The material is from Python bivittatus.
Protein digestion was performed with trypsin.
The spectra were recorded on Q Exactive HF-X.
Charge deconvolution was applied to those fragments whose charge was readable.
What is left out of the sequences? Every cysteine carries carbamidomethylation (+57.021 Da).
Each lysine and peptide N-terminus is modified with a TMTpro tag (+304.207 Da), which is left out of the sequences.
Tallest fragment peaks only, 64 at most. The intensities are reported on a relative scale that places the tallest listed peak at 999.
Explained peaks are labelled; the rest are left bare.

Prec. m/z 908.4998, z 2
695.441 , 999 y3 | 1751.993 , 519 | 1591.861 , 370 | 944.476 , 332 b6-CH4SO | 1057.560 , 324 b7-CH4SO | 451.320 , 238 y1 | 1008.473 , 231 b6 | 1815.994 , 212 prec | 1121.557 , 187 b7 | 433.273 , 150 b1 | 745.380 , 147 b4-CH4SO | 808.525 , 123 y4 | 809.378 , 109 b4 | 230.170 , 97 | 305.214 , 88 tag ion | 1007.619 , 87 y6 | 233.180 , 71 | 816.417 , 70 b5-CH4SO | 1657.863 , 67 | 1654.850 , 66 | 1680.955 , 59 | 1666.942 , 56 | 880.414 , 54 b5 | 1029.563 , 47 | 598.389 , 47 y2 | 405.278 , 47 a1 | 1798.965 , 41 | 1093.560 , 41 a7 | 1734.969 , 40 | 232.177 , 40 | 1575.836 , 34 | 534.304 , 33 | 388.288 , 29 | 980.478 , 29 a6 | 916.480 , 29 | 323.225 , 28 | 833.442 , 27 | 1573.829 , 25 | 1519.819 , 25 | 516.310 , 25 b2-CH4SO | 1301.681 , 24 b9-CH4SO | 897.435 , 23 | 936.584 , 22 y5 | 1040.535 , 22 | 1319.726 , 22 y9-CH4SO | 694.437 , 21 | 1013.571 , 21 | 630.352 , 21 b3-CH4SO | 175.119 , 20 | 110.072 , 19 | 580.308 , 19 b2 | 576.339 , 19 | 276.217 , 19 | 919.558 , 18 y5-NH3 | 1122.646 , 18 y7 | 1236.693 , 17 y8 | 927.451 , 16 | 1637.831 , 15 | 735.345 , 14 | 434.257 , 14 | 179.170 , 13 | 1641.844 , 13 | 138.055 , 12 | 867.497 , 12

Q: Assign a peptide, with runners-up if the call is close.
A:
* QM[Oxidation]NDAQIPFK: very strong, 99%